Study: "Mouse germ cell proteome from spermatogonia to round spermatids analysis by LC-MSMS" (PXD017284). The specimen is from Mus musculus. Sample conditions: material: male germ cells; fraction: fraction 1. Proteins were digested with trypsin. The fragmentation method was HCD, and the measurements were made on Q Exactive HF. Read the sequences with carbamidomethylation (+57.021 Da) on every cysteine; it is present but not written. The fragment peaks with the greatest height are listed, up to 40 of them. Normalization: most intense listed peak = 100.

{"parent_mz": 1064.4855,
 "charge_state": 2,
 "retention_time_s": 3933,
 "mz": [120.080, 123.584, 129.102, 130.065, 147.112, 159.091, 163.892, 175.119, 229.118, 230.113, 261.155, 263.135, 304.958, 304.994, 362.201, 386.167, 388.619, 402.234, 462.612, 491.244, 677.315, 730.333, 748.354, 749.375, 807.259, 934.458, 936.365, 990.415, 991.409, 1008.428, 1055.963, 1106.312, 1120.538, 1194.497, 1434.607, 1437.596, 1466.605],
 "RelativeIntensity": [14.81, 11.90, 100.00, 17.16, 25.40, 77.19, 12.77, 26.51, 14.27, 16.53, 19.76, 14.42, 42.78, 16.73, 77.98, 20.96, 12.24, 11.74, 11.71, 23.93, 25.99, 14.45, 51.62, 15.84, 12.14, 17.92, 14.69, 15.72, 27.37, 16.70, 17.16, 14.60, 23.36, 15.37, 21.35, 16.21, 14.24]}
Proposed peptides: {"QEQAHDDAIWSVAWETNK": "99%"}
Mods: none
Calculated mass: 2126.9657 Da
Intensity explained: 66%
Protein: Superkiller complex protein 8 (Skic8, Q9ERF3)
Location: 11-28
Species: Mus musculus
Measured neutral mass: 2126.956 Da
Fragment annotation:
- 147.112: y1
- 261.155: y2
- 362.201: y3
- 491.244: y4
- 677.315: y5
- 748.354: y6
- 934.458: y8
- 1120.538: y9
- 386.167: b3
- 1008.428: b9
- 1194.497: b10
- 129.102: y1-H2O
- 990.415: b9-H2O
- 991.409: b9-NH3
- 1434.607: b13-NH3
- 230.113: a2
- 1055.963: precursor-NH3²⁺
- 159.091: imm(W)